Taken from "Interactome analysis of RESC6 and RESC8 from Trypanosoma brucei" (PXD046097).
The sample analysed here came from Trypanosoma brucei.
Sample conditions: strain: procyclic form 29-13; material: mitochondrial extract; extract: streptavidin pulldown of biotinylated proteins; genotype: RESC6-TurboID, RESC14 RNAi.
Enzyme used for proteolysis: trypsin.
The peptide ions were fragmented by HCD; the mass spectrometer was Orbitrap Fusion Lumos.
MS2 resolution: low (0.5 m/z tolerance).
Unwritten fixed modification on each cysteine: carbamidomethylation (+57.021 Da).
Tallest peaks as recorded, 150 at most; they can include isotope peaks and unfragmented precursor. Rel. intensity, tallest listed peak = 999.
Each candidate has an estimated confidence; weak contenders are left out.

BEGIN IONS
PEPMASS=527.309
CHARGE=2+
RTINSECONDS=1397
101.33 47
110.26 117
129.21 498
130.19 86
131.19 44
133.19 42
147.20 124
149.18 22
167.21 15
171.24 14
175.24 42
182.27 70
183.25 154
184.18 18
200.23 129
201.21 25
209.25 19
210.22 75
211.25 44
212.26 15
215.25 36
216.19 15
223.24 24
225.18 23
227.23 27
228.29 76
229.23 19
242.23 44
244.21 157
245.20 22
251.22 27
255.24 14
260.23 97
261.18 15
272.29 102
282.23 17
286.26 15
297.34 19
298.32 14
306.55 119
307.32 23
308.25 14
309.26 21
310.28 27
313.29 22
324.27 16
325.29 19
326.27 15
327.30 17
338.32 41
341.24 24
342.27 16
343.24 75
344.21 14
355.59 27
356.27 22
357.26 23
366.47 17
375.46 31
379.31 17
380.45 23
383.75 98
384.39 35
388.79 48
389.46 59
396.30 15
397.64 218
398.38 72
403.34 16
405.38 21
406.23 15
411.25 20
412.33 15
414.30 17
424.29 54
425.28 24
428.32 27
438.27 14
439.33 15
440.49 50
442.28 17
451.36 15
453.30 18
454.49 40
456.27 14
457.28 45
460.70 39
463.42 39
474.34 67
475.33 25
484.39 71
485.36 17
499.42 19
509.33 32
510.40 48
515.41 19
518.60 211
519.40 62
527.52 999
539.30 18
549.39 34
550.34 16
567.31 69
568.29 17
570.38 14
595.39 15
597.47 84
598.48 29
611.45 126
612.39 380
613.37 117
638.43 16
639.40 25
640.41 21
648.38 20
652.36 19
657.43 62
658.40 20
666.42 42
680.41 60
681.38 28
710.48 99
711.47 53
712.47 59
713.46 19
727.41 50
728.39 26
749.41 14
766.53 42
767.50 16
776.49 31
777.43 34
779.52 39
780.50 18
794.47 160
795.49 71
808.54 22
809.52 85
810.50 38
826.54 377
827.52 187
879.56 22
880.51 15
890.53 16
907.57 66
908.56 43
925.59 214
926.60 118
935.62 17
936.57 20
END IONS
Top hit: KVNDLSHIK (confidence 0.99)
Matched intensity: 38%; Backbone bonds with an ion: 8 of 8; Organism: Trypanosoma brucei; Observed mass: 1052.603 Da
Fragment ions: imm H at 110.26 | y1-H2O at 129.21 | y1 at 147.20 | a2 at 200.23 | b2-H2O at 210.22 | b2 at 228.29 | y2-H2O at 242.23 | y2 at 260.23 | b3-H2O at 324.27 | b3-NH3 at 325.29 | y3-H2O at 379.31 | b4-H2O at 439.33 | b4 at 457.28 | y4 at 484.39 | y4 isotope at 485.36 | precursor-H2O++ at 518.60 | b5 at 570.38 | y5 at 597.47 | y5 isotope at 598.48 | b6-H2O at 639.40 | b6 at 657.43 | b6 isotope at 658.40 | y6 at 712.47 | y6 isotope at 713.46 | a7 at 766.53 | b7-H2O at 776.49 | b7-NH3 at 777.43 | b7 at 794.47 | b7 isotope at 795.49 | y7-H2O at 808.54 | y7-NH3 at 809.52 | y7-NH3 isotope at 810.50 | y7 at 826.54 | y7 isotope at 827.52 | b8-NH3 at 890.53 | b8 at 907.57 | y8 at 925.59 | y8 isotope at 926.60